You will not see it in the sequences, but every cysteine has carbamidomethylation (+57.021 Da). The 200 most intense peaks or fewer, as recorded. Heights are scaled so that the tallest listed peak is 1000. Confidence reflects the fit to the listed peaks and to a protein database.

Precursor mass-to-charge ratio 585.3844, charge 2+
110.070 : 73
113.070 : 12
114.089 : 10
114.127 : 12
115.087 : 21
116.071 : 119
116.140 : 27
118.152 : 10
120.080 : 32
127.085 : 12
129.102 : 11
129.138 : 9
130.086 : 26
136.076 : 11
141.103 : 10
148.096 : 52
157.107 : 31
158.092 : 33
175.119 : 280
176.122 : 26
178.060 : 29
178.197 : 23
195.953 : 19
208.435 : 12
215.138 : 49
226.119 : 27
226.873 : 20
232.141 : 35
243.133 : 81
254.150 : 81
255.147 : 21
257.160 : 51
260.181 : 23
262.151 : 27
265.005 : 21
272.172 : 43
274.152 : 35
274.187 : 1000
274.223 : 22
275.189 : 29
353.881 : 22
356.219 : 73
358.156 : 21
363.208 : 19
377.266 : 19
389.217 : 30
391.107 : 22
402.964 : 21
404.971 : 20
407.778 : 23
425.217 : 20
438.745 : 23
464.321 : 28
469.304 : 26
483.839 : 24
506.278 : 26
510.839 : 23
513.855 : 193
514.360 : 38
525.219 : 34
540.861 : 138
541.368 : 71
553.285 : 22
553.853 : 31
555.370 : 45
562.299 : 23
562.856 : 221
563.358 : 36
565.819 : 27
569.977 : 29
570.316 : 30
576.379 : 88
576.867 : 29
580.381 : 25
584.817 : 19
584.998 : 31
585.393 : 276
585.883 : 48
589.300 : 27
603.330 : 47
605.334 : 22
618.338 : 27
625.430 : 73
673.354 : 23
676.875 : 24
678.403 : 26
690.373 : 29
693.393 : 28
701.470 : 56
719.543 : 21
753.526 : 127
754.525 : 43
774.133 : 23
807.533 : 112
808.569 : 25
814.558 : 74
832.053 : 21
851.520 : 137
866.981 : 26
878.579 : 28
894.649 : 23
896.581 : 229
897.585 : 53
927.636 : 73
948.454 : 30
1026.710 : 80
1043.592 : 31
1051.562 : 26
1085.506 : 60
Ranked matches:
1) (me2)-DVILK(me2)K(me2)DVR	0.90
Formula: C54H100N14O14; Theoretical neutral mass: 1168.7543 Da; Matched intensity: 50%; Bond coverage: 8 of 8; Protein's organism: Mus musculus; Neutral mass: 1168.754 Da; Stretches of unproven order: none
Interpreted peaks: 175.12: y1, 274.19: y2, 389.22: y3, 701.47: y5, 814.56: y6, 407.78: y6 2+, 927.64: y7, 464.32: y7 2+, 1026.71: y8, 513.86: y8 2+, 243.13: b2, 356.22: b3, 469.30: b4, 625.43: b5, 896.58: b7, 157.11: y1-H2O, 158.09: y1-NH3, 257.16: y2-NH3, 878.58: b7-H2O, 116.07: a1, 215.14: a2, 576.38: parent-H2O 2+, 576.87: parent-NH3 2+, 541.37: int(LK(me2)K(me2)D), 176.12: y1 isotope, 275.19: y2 isotope, 514.36: y8 2+ isotope, 897.59: b7 isotope

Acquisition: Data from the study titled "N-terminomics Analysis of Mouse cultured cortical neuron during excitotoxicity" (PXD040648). Biological source: Mus musculus. Sample conditions: strain: C57BL/6; material: primary cortical neurons (embryonic, 7 days in vitro); medium: neurobasal medium with B27; extract: N-terminal peptide enrichment (TAILS); fraction: fraction 2. The enzyme used for digestion was trypsin. Mass spectrometer: LTQ Orbitrap. Fragmentation method: HCD.